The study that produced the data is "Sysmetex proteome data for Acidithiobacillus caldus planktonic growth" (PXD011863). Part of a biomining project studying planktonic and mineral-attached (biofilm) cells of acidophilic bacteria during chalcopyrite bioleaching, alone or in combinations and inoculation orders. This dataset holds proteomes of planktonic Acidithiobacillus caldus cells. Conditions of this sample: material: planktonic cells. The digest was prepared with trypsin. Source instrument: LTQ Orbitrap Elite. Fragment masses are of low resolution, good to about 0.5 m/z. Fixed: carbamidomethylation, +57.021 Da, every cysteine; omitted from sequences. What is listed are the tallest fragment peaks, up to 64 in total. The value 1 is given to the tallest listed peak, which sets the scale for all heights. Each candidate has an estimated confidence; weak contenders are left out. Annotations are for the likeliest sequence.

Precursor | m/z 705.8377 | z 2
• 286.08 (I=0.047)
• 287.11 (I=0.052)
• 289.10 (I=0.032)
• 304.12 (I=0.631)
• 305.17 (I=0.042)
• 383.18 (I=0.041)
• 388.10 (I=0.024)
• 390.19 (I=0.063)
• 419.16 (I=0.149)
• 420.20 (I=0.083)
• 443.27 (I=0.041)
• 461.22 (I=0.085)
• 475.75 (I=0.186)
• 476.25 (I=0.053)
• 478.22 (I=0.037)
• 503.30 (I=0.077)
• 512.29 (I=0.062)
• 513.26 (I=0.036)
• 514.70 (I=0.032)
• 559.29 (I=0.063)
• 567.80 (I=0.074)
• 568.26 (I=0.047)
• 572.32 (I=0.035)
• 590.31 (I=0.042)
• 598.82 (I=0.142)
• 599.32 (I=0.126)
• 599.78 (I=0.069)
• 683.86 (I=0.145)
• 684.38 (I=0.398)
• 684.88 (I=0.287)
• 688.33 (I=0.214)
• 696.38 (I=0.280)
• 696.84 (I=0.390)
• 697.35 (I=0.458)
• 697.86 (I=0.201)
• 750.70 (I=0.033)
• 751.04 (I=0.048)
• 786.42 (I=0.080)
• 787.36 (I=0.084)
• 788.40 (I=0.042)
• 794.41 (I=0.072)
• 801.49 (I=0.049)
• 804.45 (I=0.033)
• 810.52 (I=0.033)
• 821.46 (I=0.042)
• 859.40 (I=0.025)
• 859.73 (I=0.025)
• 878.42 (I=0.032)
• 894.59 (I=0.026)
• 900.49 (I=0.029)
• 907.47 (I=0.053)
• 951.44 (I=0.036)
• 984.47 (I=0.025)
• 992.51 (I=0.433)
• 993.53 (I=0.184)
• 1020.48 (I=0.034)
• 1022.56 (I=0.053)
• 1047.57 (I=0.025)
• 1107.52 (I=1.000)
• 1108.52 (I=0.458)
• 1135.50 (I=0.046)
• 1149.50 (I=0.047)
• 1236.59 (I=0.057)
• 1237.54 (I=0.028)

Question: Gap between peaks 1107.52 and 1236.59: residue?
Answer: gap=129.07; residue=glutamate (E); residue mass=129.04

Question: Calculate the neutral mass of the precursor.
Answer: 1409.661 Da, from (m/z − 1.00728) × 2.

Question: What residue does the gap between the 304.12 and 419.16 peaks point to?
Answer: The spacing comes out at 115.04. That corresponds to aspartate (D), residue mass 115.03.

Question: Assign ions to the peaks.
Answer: y2-18 = 286.08, y2-17 = 287.11, y2 = 304.12, y3 = 419.16, b4-18 = 443.27, b4 = 461.22, y7^2 = 475.75, b5-18 = 599.32, precursor-18^2 = 696.84, y6 = 794.41, b7-18 = 859.40, b8 = 992.51, b8 isotope = 993.53, y8-18 = 1047.57, b9 = 1107.52, b9 isotope = 1108.52, y9-17 = 1149.50, b10 = 1236.59, b10 isotope = 1237.54

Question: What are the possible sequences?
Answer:
1. MITDRFLDDER | 0.99

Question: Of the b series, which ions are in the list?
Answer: b4, b8, b9 and b10.